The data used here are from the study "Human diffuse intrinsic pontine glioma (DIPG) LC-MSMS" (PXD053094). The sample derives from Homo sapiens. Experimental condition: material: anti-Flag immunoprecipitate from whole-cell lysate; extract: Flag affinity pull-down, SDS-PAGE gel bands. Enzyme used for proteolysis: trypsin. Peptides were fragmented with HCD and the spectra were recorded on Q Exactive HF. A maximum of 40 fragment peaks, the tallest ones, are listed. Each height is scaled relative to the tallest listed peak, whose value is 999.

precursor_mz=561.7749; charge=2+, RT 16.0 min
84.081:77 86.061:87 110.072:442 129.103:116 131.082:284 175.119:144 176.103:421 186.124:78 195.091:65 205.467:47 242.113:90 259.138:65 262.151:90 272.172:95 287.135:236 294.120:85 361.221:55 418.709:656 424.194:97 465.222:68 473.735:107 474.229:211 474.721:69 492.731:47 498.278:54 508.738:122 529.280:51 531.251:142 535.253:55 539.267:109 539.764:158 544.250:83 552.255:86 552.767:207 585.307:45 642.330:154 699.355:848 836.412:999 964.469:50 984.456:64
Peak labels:
- 175.12: y1
- 262.15: y2
- 361.22: y3
- 498.28: y4
- 585.31: y5
- 642.33: y6
- 699.36: y7
- 836.41: y8
- 418.71: y8++
- 964.47: y9
- 287.14: b2
- 424.19: b3
- 474.72: b9++
- 473.74: y9-H2O++
- 474.23: y9-NH3++
- 131.08: a1
- 259.14: a2
- 552.77: p-H2O++
- 110.07: imm. H
Sequences that fit:
#1 [+57.0215]-TQHGGSHVSR, fairly confident, 85%
#2 something else, doubtful, 15%
Mods: carbamidomethylation on the N-terminus | Elemental formula: C44H71N19O16 | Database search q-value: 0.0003 | Protein's organism: Homo sapiens